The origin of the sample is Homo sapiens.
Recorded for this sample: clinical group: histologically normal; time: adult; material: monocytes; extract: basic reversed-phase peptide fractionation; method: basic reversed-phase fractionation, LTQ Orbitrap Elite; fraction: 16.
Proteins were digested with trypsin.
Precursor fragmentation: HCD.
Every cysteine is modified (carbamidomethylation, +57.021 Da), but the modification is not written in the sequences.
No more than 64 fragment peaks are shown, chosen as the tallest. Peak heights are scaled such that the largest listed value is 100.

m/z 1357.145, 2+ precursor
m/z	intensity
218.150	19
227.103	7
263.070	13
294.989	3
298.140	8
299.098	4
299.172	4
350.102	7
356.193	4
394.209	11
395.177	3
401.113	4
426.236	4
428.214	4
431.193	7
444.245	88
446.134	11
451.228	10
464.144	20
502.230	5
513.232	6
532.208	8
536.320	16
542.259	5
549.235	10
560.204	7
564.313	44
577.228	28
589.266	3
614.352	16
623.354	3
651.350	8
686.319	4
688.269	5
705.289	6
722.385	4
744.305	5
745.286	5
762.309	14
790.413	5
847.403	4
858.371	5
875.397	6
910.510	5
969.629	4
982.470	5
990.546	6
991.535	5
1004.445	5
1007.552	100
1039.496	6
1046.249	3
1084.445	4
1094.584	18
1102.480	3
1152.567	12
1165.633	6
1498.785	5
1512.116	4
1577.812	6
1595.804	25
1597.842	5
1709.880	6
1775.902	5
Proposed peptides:
  M[Oxidation]DSNIQGIENPGFEASPPAQGIPEAK [0.99]
Cleavages seen: 16 of 25 | Organism: Homo sapiens | Precursor neutral mass: 2712.275 Da
Fragment ions:
218.150	19	y(2)
227.103	7	internal PE
263.070	13	b(2)
294.989	3	?
298.140	8	internal PEA
299.098	4	?
299.172	4	internal IQG
350.102	7	b(3)
356.193	4	internal NIQ
394.209	11	internal PPAQ
395.177	3	?
401.113	4	?
426.236	4	y(4)-H2O
428.214	4	internal QGIE
431.193	7	internal PGFE
444.245	88	y(4)
446.134	11	b(4)-H2O
451.228	10	internal PPAQG
464.144	20	b(4)
502.230	5	internal PGFEA
513.232	6	b(5)-CH4SO
532.208	8	?
536.320	16	?
542.259	5	?
549.235	10	a(5)
560.204	7	b(5)-NH3
564.313	44	internal PPAQGI
577.228	28	b(5)
589.266	3	internal PGFEAS
614.352	16	y(6)
623.354	3	?
651.350	8	?
686.319	4	?
688.269	5	b(6)-NH3
705.289	6	b(6)
722.385	4	?
744.305	5	b(7)-H2O
745.286	5	b(7)-NH3
762.309	14	b(7)
790.413	5	?
847.403	4	a(8)
858.371	5	b(8)-NH3
875.397	6	b(8)
910.510	5	y(9)
969.629	4	?
982.470	5	?
990.546	6	?
991.535	5	?
1004.445	5	b(9)
1007.552	100	y(10)
1039.496	6	?
1046.249	3	?
1084.445	4	?
1094.584	18	y(11)
1102.480	3	?
1152.567	12	?
1165.633	6	y(12)
1498.785	5	?
1512.116	4	?
1577.812	6	y(16)-H2O
1595.804	25	y(16)
1597.842	5	?
1709.880	6	?
1775.902	5	?